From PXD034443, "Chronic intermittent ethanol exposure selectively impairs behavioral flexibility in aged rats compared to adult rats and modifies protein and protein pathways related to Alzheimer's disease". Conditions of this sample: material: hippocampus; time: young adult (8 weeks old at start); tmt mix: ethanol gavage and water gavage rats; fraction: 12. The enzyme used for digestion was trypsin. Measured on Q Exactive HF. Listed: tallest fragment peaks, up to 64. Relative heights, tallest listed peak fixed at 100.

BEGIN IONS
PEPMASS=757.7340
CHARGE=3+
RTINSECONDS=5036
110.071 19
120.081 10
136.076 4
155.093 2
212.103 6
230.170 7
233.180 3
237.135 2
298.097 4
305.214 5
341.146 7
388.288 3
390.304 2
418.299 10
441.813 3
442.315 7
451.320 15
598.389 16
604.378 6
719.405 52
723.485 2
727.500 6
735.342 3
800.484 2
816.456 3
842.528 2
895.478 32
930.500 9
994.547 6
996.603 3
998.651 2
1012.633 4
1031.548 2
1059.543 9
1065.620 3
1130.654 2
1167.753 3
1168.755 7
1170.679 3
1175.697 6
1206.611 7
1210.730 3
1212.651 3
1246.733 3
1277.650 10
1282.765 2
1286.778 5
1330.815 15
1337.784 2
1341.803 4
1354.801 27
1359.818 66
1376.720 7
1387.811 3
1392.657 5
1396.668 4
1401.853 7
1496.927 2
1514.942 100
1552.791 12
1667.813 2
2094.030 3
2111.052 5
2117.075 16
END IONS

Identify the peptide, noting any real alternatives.
[TMTpro]-LWDPNEFAVHC[Carbamidomethyl]FK[TMTpro]
Certainty: 99%

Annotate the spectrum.
451.320 is y1 | 598.389 is y2 | 895.478 is y4 | 994.547 is y5 | 1212.651 is y7 | 1552.791 is y10 | 1667.813 is y11 | 418.299 is b1 | 604.378 is b2 | 719.405 is b3 | 816.456 is b4 | 930.500 is b5 | 1059.543 is b6 | 1206.611 is b7 | 1277.650 is b8 | 1376.720 is b9 | 390.304 is a1 | 1031.548 is a6 | 341.146 is PNE internal | 110.071 is immonium H | 120.081 is immonium F | 305.214 is intact tag

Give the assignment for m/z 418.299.
It is b1 at m/z 418.299: the first residue (L), charge 1+.

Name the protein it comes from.
EFR3 homolog A (Efr3a, A0ABK0LXL3), residues 293 to 305.